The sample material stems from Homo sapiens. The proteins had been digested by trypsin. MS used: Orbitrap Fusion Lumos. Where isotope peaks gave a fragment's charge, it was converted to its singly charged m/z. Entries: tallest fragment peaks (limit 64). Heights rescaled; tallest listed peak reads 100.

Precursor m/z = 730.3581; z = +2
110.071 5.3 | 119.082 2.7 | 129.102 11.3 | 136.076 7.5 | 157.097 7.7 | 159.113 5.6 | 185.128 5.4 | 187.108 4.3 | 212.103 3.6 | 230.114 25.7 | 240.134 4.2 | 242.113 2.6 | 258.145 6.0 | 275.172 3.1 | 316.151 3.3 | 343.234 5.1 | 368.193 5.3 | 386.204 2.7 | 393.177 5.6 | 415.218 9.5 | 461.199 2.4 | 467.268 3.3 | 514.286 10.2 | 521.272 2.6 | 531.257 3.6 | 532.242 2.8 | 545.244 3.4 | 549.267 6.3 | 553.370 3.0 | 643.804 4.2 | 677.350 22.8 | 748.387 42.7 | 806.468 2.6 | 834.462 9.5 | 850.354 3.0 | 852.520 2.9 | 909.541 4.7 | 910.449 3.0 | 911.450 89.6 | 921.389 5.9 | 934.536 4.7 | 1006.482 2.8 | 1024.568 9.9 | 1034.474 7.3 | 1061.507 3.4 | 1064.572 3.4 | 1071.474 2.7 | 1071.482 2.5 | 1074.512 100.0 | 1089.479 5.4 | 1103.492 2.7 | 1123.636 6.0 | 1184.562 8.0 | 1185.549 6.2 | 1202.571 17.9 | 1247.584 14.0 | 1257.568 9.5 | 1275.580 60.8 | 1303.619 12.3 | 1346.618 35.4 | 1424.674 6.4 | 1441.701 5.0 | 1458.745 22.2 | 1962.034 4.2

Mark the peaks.
185.128: y1 +R(+10)
415.218: y3 +TE
514.286: y4 +V
677.350: y5 +Y
748.387: y6 +A
911.450: y7 +Y
1074.512: y8 +Y
1202.571: y9 +Q
1303.619: y10 +T
157.097: b2 +GV
258.145: b3 +T
386.204: b4 +Q
549.267: b5 +Y
1275.580: b11
1184.562: y9-H2O
1185.549: y9-NH3
643.804: y10-NH3^2+
240.134: b3-H2O
368.193: b4-H2O
531.257: b5-H2O
532.242: b5-NH3
1257.568: b11-H2O
129.102: a2
521.272: a5
212.103: internal-TQ-H2O
230.114: internal-TQ
393.177: internal-TQY
136.076: imm. Y

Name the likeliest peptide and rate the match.
GVTQYYAYVTER(+10)
Match confidence: 99%

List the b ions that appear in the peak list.
b2, b3, b4, b5 and b11.